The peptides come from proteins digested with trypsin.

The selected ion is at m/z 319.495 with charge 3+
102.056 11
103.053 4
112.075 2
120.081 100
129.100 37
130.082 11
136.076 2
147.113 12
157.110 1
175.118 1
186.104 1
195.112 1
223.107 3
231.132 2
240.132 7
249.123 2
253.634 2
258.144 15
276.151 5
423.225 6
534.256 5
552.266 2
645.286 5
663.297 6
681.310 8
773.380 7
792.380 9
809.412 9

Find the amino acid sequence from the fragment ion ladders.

The precursor's neutral mass is 955.463 Da, given m/z 319.495 and charge 3+.

Starting from water plus a proton (19.018), the y series reads from the C-terminus:
y1 147.113: +128.095 = K
y2 276.151: +129.038 = E
y3 423.225: +147.074 = F
y4 552.266: +129.041 = E
y5 681.310: +129.044 = E
y6 809.412: +128.102 = K
Subtract the last y ion from the whole peptide (MH+): 147.06 = F

The match is FKEEFEK (calculated mass 955.465 Da).

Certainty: 99%
Fragment assignments: E immonium 102.056, F immonium 120.081, y1 147.113, y2-H2O 258.144, y2 276.151, y3 423.225, b4 534.256, y4 552.266, y5-H2O 663.297, y5 681.310, y6-NH3 792.380, y6 809.412